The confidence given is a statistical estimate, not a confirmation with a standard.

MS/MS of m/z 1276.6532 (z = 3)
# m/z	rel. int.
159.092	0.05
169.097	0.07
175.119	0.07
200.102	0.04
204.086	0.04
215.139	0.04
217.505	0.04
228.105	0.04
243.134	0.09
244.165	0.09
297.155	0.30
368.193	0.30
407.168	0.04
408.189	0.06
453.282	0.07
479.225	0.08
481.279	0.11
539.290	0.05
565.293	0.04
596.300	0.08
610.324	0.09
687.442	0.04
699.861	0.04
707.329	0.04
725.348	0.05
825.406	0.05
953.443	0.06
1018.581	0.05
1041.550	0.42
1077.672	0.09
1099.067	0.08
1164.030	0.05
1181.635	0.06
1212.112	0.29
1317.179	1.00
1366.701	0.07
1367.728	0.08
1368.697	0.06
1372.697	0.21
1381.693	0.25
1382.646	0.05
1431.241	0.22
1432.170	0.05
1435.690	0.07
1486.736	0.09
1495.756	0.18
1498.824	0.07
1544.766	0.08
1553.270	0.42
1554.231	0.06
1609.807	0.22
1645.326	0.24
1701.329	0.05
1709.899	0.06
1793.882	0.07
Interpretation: IEPAQAIDEVEPLPEDYYTRPVNLTEVTTLQQR, probability 90%
Modifications: none
Elemental formula: C169H267N43O58
Error: +2.9 ppm
Intensity explained: 75%
Bond coverage: 13 of 32
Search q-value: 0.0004
Organism: Zalophus californianus
Neutral mass: 3826.938 Da
Order not fixed by the main ion series: I1-E2, P3-Q5, P12-L13, P14-E15, Y17-R20, P21-Q32
Identified fragments:
mz,ion
175.119,y_1
1498.824,y_13
1041.550,y_17^2
1099.067,y_18^2
1212.112,y_20^2
1317.179,y_22^2
1381.693,y_23^2
1431.241,y_24^2
1495.756,y_25^2
1553.270,y_26^2
1609.807,y_27^2
1645.326,y_28^2
243.134,b_2
539.290,b_5
610.324,b_6
1372.697,y_23-H2O^2
1486.736,y_25-H2O^2
1544.766,y_26-NH3^2
215.139,a_2
169.097,internal PA
200.102,internal AQ
297.155,internal PAQ
368.193,internal PAQA
481.279,internal PAQAI
596.300,internal PAQAID

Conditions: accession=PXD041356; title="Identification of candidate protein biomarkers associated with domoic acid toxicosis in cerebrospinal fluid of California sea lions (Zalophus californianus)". Sample origin: Zalophus californianus. Proteomics of cerebrospinal fluid from stranded California sea lions to find candidate biomarkers of domoic acid toxicosis. Animals were grouped as acute toxicosis (n=8), chronic toxicosis (n=19) or no toxicosis (n=13), with 40 post-mortem CSF samples analysed label-free. Proteins were digested with trypsin. Which instrument? Orbitrap Fusion Lumos.